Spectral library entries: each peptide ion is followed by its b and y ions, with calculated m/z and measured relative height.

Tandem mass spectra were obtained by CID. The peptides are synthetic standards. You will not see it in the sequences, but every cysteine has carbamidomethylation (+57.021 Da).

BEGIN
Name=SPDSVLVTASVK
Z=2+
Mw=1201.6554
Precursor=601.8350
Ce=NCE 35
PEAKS
m/z = 185.092; height = 3; annotation = b2
m/z = 246.181; height = 2; annotation = y2
m/z = 300.119; height = 12; annotation = b3
m/z = 333.213; height = 9; annotation = y3
m/z = 359.229; height = 2; annotation = y7(2+)
m/z = 387.151; height = 9; annotation = b4
m/z = 404.250; height = 12; annotation = y4
m/z = 486.219; height = 20; annotation = b5
m/z = 505.298; height = 33; annotation = y5
m/z = 558.319; height = 18; annotation = y11(2+)
m/z = 604.366; height = 8; annotation = y6
m/z = 698.372; height = 11; annotation = b7
m/z = 717.451; height = 100; annotation = y7
m/z = 799.420; height = 5; annotation = b8
m/z = 816.519; height = 21; annotation = y8
m/z = 870.457; height = 4; annotation = b9
m/z = 903.551; height = 17; annotation = y9
m/z = 957.489; height = 1; annotation = b10
m/z = 1018.578; height = 16; annotation = y10
END

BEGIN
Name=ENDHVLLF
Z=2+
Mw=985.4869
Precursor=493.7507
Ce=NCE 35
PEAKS
m/z = 166.086; height = 61; annotation = y1
m/z = 244.093; height = 5; annotation = b2
m/z = 248.593; height = 3; annotation = b4(2+)
m/z = 279.170; height = 43; annotation = y2
m/z = 354.669; height = 2; annotation = b6(2+)
m/z = 359.120; height = 56; annotation = b3
m/z = 372.208; height = 2; annotation = y6(2+)
m/z = 392.254; height = 5; annotation = y3
m/z = 411.211; height = 20; annotation = b7(2+)
m/z = 429.229; height = 4; annotation = y7(2+)
m/z = 595.247; height = 6; annotation = b5
m/z = 628.382; height = 2; annotation = y5
m/z = 708.331; height = 40; annotation = b6
m/z = 743.409; height = 3; annotation = y6
m/z = 821.415; height = 100; annotation = b7
END

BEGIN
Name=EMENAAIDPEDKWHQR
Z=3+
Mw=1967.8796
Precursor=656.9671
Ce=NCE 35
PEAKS
m/z = 261.090; height = 1; annotation = b2
m/z = 303.178; height = 2; annotation = y2
m/z = 377.709; height = 3; annotation = y5(2+)
m/z = 435.222; height = 2; annotation = y6(2+)
m/z = 440.236; height = 4; annotation = y3
m/z = 548.270; height = 62; annotation = y8(2+)
m/z = 575.213; height = 3; annotation = b5
m/z = 605.784; height = 59; annotation = y9(2+)
m/z = 626.316; height = 2; annotation = y4
m/z = 662.326; height = 26; annotation = y10(2+)
m/z = 697.844; height = 100; annotation = y11(2+)
m/z = 733.363; height = 27; annotation = y12(2+)
m/z = 754.411; height = 2; annotation = y5
m/z = 759.334; height = 1; annotation = b7
m/z = 790.384; height = 30; annotation = y13(2+)
m/z = 854.906; height = 32; annotation = y14(2+)
m/z = 874.361; height = 1; annotation = b8
END

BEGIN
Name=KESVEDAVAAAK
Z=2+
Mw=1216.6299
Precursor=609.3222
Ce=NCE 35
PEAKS
m/z = 218.150; height = 4; annotation = y2
m/z = 258.145; height = 9; annotation = b2
m/z = 289.187; height = 6; annotation = y3
m/z = 344.661; height = 1; annotation = b6(2+)
m/z = 345.177; height = 4; annotation = b3
m/z = 360.224; height = 13; annotation = y4
m/z = 387.703; height = 2; annotation = y8(2+)
m/z = 429.714; height = 3; annotation = b8(2+)
m/z = 444.245; height = 13; annotation = b4
m/z = 459.293; height = 12; annotation = y5
m/z = 465.232; height = 6; annotation = b9(2+)
m/z = 500.751; height = 12; annotation = b10(2+)
m/z = 530.330; height = 42; annotation = y6
m/z = 536.269; height = 6; annotation = b11(2+)
m/z = 545.275; height = 86; annotation = y11(2+)
m/z = 573.288; height = 21; annotation = b5
m/z = 645.357; height = 25; annotation = y7
m/z = 688.315; height = 22; annotation = b6
m/z = 759.352; height = 4; annotation = b7
m/z = 774.399; height = 31; annotation = y8
m/z = 858.420; height = 10; annotation = b8
m/z = 873.468; height = 14; annotation = y9
m/z = 929.457; height = 19; annotation = b9
m/z = 960.500; height = 100; annotation = y10
m/z = 1000.495; height = 21; annotation = b10
m/z = 1071.532; height = 27; annotation = b11
m/z = 1089.542; height = 80; annotation = y11
END

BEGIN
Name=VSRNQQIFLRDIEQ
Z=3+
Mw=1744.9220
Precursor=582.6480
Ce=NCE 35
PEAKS
m/z = 276.119; height = 1; annotation = y2
m/z = 357.188; height = 3; annotation = b6(2+)
m/z = 413.730; height = 15; annotation = b7(2+)
m/z = 460.745; height = 2; annotation = y7(2+)
m/z = 487.264; height = 9; annotation = b8(2+)
m/z = 517.287; height = 2; annotation = y8(2+)
m/z = 543.806; height = 4; annotation = b9(2+)
m/z = 621.857; height = 4; annotation = b10(2+)
m/z = 660.331; height = 2; annotation = y5
m/z = 679.370; height = 2; annotation = b11(2+)
m/z = 713.369; height = 2; annotation = b6
m/z = 735.912; height = 42; annotation = b12(2+)
m/z = 773.415; height = 4; annotation = y6
m/z = 800.434; height = 100; annotation = b13(2+)
m/z = 826.453; height = 2; annotation = b7
m/z = 920.484; height = 5; annotation = y7
END

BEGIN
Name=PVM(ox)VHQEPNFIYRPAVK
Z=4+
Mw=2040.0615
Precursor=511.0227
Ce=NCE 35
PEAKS
m/z = 147.113; height = 1; annotation = y1
m/z = 197.128; height = 6; annotation = b2
m/z = 290.649; height = 6; annotation = b5(2+)
m/z = 344.164; height = 4; annotation = b3
m/z = 354.679; height = 14; annotation = b6(2+)
m/z = 367.221; height = 3; annotation = y6(2+)
m/z = 402.233; height = 16; annotation = y10(3+)
m/z = 414.271; height = 3; annotation = y4
m/z = 419.200; height = 16; annotation = b7(2+)
m/z = 423.763; height = 6; annotation = y7(2+)
m/z = 443.232; height = 4; annotation = b4
m/z = 445.247; height = 1; annotation = y11(3+)
m/z = 467.726; height = 3; annotation = b8(2+)
m/z = 487.933; height = 9; annotation = y12(3+)
m/z = 497.298; height = 4; annotation = y8(2+)
m/z = 524.748; height = 9; annotation = b9(2+)
m/z = 533.619; height = 10; annotation = y13(3+)
m/z = 543.273; height = 4; annotation = b13(3+)
m/z = 554.319; height = 1; annotation = y9(2+)
m/z = 566.642; height = 4; annotation = y14(3+)
m/z = 570.372; height = 3; annotation = y5
m/z = 575.624; height = 1; annotation = b14(3+)
m/z = 580.291; height = 13; annotation = b5
m/z = 598.282; height = 16; annotation = b10(2+)
m/z = 599.303; height = 39; annotation = b15(3+)
m/z = 602.846; height = 37; annotation = y10(2+)
m/z = 615.654; height = 100; annotation = y15(3+)
m/z = 632.326; height = 44; annotation = b16(3+)
m/z = 648.677; height = 81; annotation = y16(3+)
m/z = 654.824; height = 3; annotation = b11(2+)
m/z = 667.367; height = 14; annotation = y11(2+)
m/z = 731.396; height = 17; annotation = y12(2+)
m/z = 733.436; height = 13; annotation = y6
m/z = 799.926; height = 4; annotation = y13(2+)
m/z = 837.392; height = 7; annotation = b7
m/z = 846.520; height = 4; annotation = y7
m/z = 849.460; height = 6; annotation = y14(2+)
m/z = 898.451; height = 21; annotation = b15(2+)
END

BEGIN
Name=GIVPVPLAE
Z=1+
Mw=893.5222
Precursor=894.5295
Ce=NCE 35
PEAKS
m/z = 429.234; height = 64; annotation = y4
m/z = 466.302; height = 3; annotation = b5
m/z = 625.356; height = 100; annotation = y6
m/z = 676.439; height = 12; annotation = b7
m/z = 724.424; height = 7; annotation = y7
m/z = 747.476; height = 25; annotation = b8
END